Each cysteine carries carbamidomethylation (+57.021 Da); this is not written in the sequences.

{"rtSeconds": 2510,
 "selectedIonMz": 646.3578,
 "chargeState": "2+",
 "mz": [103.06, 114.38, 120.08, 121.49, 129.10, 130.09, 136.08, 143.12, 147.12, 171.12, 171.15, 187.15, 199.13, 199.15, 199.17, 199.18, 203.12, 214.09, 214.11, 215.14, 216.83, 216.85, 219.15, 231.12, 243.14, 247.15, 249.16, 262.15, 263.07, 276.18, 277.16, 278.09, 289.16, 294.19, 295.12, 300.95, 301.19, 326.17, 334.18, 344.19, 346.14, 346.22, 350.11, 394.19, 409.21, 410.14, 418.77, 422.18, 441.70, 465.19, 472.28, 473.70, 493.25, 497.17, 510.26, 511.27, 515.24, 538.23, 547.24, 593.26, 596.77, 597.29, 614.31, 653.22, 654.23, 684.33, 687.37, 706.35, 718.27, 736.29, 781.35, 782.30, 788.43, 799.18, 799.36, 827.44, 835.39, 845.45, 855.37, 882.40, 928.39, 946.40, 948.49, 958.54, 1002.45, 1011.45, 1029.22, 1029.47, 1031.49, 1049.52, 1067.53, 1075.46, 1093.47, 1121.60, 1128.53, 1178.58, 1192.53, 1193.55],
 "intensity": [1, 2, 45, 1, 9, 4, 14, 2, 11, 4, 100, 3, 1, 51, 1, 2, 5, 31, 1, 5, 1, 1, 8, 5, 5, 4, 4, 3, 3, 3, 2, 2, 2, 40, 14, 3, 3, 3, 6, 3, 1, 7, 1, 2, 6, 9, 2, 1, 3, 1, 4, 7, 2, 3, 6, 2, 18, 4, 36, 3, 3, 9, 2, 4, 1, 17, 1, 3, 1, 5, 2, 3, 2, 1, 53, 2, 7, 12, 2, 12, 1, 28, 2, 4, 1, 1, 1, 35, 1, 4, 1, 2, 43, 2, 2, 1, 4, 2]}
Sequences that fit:
1) VAYLGTNTPIDK, probable
Modifications: none
Organism: Brochothrix thermosphacta
Precursor neutral mass: 1290.701 Da
Order not fixed by the main ion series: V1-A2, N7-T8, P9-D11
Interpreted peaks: 129.10 y1-H2O, 130.09 y1-NH3, 136.08 Imm-Y, 143.12 a2, 147.12 y1, 171.12 b2, 334.18 b3, 344.19 y6++, 472.28 y4, 687.37 y6, 788.43 y7, 827.44 y8-H2O, 845.45 y8, 958.54 y9, 1121.60 y10
Likely interfering peptide: VVFM(+15.99)DSSTDFK (2+, m/z 646.31): 199.15 b2, 294.19 y2, 346.22 b3, 409.21 y3, 493.25 b4, 510.26 y4, 597.29 y5, 684.33 y6, 799.36 y7, 946.40 y8, 1093.47 y9

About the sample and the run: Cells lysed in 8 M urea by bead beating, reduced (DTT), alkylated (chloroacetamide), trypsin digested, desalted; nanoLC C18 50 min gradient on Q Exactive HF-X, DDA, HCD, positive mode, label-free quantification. Recorded for this sample: material: bacterial cells; medium: meat simulation medium; time: exponential growth phase. Digestion of the proteins employed trypsin. Spectra were recorded on Q Exactive HF-X using HCD fragmentation.